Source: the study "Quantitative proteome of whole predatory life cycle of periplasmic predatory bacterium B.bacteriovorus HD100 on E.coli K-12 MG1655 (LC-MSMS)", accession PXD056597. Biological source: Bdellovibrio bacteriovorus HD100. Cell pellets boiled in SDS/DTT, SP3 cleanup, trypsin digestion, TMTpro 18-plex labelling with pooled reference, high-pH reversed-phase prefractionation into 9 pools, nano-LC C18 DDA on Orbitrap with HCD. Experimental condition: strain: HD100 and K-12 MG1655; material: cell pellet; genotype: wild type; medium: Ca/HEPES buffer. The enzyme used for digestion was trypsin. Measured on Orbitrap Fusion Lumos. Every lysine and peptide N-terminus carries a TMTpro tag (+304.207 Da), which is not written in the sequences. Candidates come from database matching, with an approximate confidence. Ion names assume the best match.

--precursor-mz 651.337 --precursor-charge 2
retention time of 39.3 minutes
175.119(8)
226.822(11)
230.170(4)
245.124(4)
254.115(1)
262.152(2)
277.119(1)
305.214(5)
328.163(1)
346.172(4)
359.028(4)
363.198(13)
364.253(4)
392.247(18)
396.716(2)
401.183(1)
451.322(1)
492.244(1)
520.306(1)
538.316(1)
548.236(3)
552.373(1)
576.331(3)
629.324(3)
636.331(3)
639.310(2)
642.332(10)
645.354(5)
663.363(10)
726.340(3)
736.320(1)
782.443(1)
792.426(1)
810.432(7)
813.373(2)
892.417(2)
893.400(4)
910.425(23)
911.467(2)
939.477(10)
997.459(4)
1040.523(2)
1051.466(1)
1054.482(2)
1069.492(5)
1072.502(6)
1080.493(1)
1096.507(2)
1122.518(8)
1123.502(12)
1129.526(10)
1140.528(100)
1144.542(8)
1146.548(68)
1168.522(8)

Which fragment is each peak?
y1 +R (175.119), y2 +S (262.152), y3 +T (363.198), y4 +E (492.244), y5 +F (639.310), y6 +S (726.340), y7 +S (813.373), y8 +P (910.425), b1 +S (392.247), b3 +PS (576.331), b4 +S (663.363), b5 +F (810.432), b6 +E (939.477), b7 +T (1040.523), y2-NH3 (245.124), y3-NH3 (346.172), y8-H2O (892.417), y8-NH3 (893.400), b4-H2O (645.354), b5-H2O (792.426), a1 (364.253), parent-H2O²⁺ (642.332), int PSSFE (548.236), whole tag (305.214)

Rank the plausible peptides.
SPSSFETSR
Conf.: 0.99

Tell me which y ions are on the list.
y1, y2, y3, y4, y5, y6, y7 and y8.

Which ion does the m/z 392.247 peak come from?
m/z 392.247, ion b1, the first residue (S), charge 1+.

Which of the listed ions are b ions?
b1, b3, b4, b5, b6 and b7.